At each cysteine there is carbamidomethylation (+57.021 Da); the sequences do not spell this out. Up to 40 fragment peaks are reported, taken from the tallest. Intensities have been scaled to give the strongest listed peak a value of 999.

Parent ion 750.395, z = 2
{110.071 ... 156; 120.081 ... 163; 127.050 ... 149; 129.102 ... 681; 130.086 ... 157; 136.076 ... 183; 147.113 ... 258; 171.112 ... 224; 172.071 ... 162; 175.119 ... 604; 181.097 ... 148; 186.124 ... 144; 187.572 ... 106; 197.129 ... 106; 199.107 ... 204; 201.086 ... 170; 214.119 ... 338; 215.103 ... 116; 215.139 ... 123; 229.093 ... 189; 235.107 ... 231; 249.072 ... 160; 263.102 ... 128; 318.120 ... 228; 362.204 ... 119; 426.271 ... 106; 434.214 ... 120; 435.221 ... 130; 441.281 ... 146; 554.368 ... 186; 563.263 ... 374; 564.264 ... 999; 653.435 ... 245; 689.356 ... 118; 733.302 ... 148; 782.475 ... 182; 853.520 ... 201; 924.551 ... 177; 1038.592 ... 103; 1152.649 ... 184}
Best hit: KVAAALVEAANNVDD
Confidence: very likely, 90%
Alternative assignments: -
Modified residues: none | Elemental formula: C63H106N18O24 | Intensity explained: 18% | Cleavages seen: 9 of 14 | Observed mass: 1498.775 Da | Residues whose order the peaks leave open: K1-A5
Peaks accounted for:
653.435: b7
853.520: b9
554.368: b6
1152.649: b12
782.475: b8
924.551: b10
249.072: y2
441.281: b5
1038.592: b11

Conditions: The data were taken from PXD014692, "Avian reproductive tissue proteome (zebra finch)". Sample from Taeniopygia guttata. The peptides result from digestion with trypsin. Peptides were fragmented with HCD and the spectra were recorded on Q Exactive.